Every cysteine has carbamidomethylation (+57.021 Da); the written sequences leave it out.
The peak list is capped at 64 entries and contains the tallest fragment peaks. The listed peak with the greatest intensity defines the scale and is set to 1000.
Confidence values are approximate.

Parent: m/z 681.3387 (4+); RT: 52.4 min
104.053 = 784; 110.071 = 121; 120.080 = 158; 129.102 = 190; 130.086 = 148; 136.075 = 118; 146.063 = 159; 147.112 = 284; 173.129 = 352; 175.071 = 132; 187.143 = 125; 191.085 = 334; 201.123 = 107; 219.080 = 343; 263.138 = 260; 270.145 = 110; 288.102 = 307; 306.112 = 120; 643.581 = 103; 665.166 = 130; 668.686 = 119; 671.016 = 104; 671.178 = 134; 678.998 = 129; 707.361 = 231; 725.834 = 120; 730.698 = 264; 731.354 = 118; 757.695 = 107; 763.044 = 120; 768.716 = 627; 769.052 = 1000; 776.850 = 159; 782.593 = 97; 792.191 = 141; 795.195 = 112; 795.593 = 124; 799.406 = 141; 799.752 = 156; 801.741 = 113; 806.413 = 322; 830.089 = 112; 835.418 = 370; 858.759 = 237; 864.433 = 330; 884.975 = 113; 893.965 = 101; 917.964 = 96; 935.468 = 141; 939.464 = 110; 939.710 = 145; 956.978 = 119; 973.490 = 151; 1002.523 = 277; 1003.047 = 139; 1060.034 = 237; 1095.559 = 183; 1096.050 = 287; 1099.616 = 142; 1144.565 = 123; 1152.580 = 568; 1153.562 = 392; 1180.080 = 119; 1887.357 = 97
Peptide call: MSSINADFAFNLYRRFTVETPDK 90%
Mods: none; Molecular formula: C122H184N32O37S; Precursor error: +1.3 ppm; Intensity explained: 58%; Cleavages seen: 9 of 22; Observed mass: 2721.326 Da
Peak identities: 147.11: y1; 1002.52: y16^2+; 668.69: y16^3+; 1060.03: y17^2+; 1095.56: y18^2+; 730.70: y18^3+; 1152.58: y19^2+; 768.72: y19^3+; 806.41: y20^3+; 835.42: y21^3+; 864.43: y22^3+; 219.08: b2; 306.11: b3; 679.00: b17^3+; 129.10: y1-H2O; 130.09: y1-NH3; 288.10: b3-H2O; 191.09: a2; 173.13: internal SI-CO; 175.07: internal SS; 201.12: internal SI; 104.05: M immonium; 120.08: F immonium; 136.08: Y immonium; 769.05: y19^3+ 13C

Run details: Sample organism: Homo sapiens. Protease for the digest: trypsin. The experiment used HCD for fragmentation.